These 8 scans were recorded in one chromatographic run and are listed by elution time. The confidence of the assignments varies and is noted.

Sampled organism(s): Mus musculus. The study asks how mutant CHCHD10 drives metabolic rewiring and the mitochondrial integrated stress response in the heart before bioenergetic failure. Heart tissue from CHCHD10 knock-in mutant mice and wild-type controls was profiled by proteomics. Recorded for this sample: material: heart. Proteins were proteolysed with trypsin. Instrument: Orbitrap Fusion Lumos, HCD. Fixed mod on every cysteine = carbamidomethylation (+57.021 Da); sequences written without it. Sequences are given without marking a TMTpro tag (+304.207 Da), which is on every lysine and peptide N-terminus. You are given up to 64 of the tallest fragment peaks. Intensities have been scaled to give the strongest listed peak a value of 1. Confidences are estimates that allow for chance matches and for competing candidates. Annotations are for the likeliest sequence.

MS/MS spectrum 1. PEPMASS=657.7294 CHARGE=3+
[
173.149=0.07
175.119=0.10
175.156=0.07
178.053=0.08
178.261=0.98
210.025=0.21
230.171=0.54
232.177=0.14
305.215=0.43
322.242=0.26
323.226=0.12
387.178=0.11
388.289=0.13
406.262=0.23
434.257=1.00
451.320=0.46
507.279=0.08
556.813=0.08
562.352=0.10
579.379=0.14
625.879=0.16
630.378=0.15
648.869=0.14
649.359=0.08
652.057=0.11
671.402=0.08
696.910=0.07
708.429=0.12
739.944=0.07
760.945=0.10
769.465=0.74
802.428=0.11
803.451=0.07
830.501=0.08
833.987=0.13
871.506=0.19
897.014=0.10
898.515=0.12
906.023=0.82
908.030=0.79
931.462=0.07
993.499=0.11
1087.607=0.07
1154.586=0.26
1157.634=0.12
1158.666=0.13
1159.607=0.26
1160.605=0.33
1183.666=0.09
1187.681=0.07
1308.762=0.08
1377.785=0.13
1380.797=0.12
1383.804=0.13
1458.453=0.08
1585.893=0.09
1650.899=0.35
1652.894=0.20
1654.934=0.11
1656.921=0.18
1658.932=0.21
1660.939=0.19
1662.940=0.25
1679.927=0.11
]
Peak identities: y1 +K at 451.320, y2 +Q at 579.379, y3 +E at 708.429, y6 2+ +SNK at 671.402, y8 2+ +PV at 769.465, b1 +E at 434.257, b3 +PV at 630.378, b7 2+ at 696.910, y2-NH3 at 562.352, a1 at 406.262, prec-NH3 3+ at 652.057, PVSNK internal at 830.501, tag ion at 305.215
Best candidate: EPVSNKEQK
Conf.: more likely than not, 80%

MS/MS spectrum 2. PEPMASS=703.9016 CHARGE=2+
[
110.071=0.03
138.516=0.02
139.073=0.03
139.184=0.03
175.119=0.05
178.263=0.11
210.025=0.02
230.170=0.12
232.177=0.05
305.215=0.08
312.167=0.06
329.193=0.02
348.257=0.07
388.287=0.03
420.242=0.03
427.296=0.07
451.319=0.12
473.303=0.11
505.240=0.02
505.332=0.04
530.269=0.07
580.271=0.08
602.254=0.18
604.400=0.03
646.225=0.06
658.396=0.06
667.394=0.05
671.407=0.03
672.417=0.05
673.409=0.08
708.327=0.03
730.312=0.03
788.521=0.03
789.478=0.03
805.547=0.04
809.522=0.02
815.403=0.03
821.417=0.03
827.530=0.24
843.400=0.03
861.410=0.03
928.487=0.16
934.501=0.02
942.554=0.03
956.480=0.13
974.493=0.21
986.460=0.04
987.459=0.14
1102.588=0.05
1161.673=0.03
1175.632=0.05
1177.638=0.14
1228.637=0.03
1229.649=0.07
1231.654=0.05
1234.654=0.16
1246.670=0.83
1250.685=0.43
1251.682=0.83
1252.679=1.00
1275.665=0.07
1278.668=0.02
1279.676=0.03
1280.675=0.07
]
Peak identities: none
Best candidate: not identified

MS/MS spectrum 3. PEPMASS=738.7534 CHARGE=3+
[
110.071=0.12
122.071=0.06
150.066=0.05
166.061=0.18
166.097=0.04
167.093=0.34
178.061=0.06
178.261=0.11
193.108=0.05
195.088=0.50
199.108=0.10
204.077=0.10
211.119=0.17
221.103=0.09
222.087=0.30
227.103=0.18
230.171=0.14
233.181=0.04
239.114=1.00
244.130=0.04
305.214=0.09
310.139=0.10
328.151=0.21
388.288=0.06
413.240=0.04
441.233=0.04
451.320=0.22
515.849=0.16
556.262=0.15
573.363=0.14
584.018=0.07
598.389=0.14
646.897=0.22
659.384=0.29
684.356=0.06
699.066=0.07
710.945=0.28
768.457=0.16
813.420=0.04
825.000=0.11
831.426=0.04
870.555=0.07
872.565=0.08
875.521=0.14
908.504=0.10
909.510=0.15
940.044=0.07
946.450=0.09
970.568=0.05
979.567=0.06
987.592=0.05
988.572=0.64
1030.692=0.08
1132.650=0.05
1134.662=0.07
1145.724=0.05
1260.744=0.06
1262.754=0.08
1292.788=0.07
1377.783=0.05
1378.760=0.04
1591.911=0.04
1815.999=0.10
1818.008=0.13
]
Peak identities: y1 +K at 451.320, y2 +F at 598.389, y3 +K at 1030.692, y3 2+ at 515.849, tag ion at 305.214
Best candidate: CGTSDPYVKFK
Conf.: more likely than not, 70%

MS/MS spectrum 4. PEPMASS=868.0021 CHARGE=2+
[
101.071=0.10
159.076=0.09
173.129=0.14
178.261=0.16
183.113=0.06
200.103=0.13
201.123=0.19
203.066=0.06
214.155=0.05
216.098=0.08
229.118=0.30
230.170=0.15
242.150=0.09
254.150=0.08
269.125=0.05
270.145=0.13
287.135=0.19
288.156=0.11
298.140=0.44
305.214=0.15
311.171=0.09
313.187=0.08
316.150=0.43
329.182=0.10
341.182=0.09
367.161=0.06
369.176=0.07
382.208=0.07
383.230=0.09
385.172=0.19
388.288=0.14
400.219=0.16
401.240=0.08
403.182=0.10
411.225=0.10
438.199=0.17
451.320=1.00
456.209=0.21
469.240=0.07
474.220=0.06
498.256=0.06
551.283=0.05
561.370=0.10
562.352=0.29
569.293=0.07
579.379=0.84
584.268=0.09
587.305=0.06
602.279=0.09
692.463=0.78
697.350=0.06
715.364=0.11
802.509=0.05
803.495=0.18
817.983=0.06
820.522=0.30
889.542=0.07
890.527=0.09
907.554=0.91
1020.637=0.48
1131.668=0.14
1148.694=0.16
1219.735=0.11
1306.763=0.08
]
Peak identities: none
Best candidate: unknown

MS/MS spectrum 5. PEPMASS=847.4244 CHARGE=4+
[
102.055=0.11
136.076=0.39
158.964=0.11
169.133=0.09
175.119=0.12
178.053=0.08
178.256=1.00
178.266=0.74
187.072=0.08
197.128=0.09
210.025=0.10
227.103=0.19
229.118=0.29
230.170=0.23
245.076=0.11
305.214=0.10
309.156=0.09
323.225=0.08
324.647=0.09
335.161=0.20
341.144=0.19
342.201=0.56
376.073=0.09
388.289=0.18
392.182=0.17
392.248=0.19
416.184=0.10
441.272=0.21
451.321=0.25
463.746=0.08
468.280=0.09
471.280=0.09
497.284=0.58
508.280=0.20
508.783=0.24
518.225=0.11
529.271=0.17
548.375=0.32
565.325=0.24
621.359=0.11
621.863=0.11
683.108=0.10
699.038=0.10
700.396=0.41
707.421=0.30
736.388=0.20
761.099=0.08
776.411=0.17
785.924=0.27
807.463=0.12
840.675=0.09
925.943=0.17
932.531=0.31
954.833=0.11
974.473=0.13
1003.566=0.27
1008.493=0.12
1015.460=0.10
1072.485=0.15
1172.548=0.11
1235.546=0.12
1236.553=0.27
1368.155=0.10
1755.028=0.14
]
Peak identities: none
Best candidate: no peptide assigned

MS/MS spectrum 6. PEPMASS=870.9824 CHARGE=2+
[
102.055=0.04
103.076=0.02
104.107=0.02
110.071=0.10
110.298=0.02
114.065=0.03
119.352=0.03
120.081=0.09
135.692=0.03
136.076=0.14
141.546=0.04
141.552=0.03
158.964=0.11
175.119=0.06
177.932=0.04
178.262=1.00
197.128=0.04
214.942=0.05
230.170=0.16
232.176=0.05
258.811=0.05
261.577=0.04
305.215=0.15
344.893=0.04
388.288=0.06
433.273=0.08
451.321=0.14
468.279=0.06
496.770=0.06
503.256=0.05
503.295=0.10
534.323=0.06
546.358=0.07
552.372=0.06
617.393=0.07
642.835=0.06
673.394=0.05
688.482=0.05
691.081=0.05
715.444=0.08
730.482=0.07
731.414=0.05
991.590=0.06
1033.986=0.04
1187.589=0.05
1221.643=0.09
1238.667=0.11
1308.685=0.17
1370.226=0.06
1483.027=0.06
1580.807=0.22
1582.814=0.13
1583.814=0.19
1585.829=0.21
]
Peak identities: y1 +R at 175.119, y4 +QLS at 503.295, y6 +VE at 731.414, y10 at 1221.643, y11 +S at 1308.685, b1 +Q at 433.273, b8 at 1238.667, E immonium at 102.055, F immonium at 120.081, tag ion at 305.215
Best candidate: QSFLTEVEQLSR
Conf.: about even, 55%

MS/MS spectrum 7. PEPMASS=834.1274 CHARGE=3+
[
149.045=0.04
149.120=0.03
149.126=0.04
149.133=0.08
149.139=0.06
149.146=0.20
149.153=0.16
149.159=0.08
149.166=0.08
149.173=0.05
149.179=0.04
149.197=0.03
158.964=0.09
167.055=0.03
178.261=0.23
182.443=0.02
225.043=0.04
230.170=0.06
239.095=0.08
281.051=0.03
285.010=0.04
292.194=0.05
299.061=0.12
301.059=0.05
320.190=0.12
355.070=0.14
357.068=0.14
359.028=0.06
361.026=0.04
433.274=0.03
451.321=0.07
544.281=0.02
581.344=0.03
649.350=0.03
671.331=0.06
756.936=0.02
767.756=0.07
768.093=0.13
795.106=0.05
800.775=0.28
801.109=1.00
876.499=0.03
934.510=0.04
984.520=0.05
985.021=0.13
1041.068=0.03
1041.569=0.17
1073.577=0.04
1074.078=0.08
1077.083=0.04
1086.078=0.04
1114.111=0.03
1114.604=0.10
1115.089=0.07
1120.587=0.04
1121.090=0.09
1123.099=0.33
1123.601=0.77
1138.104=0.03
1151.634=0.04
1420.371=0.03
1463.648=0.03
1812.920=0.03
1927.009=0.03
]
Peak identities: none
Best candidate: unidentified

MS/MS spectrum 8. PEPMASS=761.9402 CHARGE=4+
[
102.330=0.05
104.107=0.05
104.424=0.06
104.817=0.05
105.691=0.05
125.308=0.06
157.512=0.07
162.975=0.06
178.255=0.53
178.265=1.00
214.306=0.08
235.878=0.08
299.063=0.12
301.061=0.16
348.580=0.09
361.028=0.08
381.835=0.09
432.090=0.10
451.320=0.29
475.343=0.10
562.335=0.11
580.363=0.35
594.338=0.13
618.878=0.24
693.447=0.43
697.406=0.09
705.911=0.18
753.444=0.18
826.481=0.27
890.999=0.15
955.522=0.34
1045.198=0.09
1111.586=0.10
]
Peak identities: y1 +K at 451.320, y2 +E at 580.363, y3 +L at 693.447, b4 2+ at 562.335, b5 2+ +L at 618.878, b7 2+ +SS at 705.911, b9 2+ +LQ at 826.481, b10 2+ +E at 890.999, b11 2+ +E at 955.522, b8-H2O 2+ at 753.444, b14-NH3 2+ at 1111.586
Best candidate: EKEQLSSLQEELESLLEK
Conf.: almost certain, 98%
Elemental formula: C115[13C]21H229N25[15N]6O45
Protein: Transcription initiation factor TFIID subunit 7 (Taf7, Q9R1C0)
Residues whose order the peaks leave open: E1-Q4, L8-Q9, L12-L15